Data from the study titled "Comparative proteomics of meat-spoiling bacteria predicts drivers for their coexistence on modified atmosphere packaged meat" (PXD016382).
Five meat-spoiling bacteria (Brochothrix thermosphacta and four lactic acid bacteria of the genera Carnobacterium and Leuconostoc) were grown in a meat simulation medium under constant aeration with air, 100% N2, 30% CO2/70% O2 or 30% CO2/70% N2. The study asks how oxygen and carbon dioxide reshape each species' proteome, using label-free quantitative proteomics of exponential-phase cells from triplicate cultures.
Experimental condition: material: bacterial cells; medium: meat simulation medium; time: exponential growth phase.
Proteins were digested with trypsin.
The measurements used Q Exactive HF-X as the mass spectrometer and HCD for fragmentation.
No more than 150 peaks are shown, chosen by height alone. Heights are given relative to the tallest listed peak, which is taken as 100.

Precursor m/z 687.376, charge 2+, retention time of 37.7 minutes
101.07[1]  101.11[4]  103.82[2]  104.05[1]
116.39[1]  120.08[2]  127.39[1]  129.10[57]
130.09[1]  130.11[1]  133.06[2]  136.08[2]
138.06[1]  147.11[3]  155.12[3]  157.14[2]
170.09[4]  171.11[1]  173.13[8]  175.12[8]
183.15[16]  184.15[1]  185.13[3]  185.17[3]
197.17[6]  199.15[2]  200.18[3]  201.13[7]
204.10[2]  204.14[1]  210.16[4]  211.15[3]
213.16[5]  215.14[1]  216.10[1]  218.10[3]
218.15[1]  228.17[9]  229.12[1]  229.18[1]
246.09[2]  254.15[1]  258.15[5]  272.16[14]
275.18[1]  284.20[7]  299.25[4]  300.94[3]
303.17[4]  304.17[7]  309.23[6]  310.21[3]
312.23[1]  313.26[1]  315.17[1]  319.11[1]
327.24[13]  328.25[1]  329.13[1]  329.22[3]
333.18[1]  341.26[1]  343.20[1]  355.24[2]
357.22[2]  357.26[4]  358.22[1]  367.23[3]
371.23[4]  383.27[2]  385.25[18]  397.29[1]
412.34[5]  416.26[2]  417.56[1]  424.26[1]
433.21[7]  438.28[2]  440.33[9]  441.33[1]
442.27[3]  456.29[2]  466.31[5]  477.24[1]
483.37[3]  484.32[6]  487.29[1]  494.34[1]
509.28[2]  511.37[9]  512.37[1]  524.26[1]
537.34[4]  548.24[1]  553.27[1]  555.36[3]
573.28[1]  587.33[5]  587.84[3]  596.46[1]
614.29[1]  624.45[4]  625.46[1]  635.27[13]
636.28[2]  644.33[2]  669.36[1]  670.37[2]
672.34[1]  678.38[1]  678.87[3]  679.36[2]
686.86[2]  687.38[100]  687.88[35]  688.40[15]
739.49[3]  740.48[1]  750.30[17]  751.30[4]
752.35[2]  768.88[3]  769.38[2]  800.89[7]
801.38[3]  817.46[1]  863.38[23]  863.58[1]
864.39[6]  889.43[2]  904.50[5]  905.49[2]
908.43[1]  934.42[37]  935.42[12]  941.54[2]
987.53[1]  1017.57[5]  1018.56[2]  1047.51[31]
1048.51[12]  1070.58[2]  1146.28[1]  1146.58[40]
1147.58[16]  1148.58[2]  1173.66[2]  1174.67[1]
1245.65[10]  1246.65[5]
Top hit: KVVLAIDSDEER (99%)
Mods: none; Molecular formula: C58H100N16O22; Bond coverage: 11 of 11; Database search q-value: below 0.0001; Source protein: DNA-directed RNA polymerase subunit alpha (rpoA, A0AB35G077); Position in protein: 82-93
Peak labels:
y1	175.12
y2	304.17
y3	433.21
y4	548.24
y5	635.27
y6	750.30
y7	863.38
y8	934.42
y9	1047.51
y9 2+	524.26
y10	1146.58
y11	1245.65
b2	228.17
b3	327.24
b4	440.33
b5	511.37
b6	624.45
b7	739.49
b9	941.54
b10	1070.58
b2-H2O	210.16
b2-NH3	211.15
b3-H2O	309.23
b3-NH3	310.21
b5-NH3	494.34
a1	101.11
a2	200.18
a3	299.25
a5	483.37
a6	596.46
parent-NH3 2+	678.87
parent 2+	687.38
internal LA-CO	157.14
internal LA	185.13
internal VL-CO	185.17
internal VV	199.15
internal ID-CO	201.13
internal VL	213.16
internal ID	229.12
internal VLA	284.20
internal VVL	312.23
internal VVLA	383.27
internal VLAI	397.29
b2 M+1	229.18
b3 M+1	328.25
b4 M+1	441.33
b5 M+1	512.37
b6 M+1	625.46
y5 M+1	636.28
parent 2+ M+1	687.88
y6 M+1	751.30
y7 M+1	864.39
y8 M+1	935.42
y9 M+1	1048.51
y10 M+1	1147.58
y10 M+2	1148.58
y11 M+1	1246.65